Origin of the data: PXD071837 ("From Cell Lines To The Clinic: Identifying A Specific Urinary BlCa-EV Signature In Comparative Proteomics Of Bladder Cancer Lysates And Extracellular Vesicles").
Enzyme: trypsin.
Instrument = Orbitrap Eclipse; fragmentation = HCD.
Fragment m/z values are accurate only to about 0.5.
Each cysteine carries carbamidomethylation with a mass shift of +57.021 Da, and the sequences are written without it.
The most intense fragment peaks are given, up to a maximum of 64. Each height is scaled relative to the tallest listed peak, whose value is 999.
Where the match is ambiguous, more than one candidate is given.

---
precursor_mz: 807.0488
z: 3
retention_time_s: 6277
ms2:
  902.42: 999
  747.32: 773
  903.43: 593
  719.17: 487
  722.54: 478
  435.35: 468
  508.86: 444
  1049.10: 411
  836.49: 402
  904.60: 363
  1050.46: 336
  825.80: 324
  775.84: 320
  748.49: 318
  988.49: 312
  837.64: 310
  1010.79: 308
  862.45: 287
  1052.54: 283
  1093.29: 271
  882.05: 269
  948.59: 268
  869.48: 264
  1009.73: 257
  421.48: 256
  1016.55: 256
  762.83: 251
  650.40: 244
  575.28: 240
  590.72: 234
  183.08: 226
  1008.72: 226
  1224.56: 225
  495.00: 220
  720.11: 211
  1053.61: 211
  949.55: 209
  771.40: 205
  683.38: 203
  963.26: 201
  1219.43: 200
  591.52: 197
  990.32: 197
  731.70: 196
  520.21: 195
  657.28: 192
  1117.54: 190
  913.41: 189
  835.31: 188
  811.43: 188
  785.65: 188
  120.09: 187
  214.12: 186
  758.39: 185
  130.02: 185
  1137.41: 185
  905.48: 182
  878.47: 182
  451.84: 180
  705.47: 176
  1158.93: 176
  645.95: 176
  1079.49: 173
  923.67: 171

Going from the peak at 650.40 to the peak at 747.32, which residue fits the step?
The peaks are 96.92 apart, matching proline (P) with residue mass 97.05.

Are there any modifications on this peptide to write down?
None to report.

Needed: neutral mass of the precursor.
From (m/z − 1.00728) × 3 we get 2418.125 Da.

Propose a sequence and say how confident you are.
{"FNRDQAHFYFSQMPQIFDK": "99%"}

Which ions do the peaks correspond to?
y6 (747.32) | b7^2 (435.35) | b8^2 (508.86) | y12^2 (775.84) | y6+i (748.49) | y9 (1093.29) | b7 (869.48) | b8 (1016.55) | y5 (650.40) | b9^2 or b14^3 (590.72) | b12^2 (771.40) | immonium F (120.09) | b18^3 or y18^3 (758.39) | y1-NH3 (130.02) | b18^2 (1137.41) | y7 (878.47) | y17^2 or b17^2 (1079.49)

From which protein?
Cdc42-interacting protein 4 (TRIP10, Q15642), residues 197 to 215.

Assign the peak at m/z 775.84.
The peak at m/z 775.84 comes from y12^2, that is, the last 12 residues (FYFSQMPQIFDK), charge 2+.

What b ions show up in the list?
b7, b8, b12 and b18.

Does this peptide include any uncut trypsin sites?
Yes, 1; the enzyme did not cut after R3.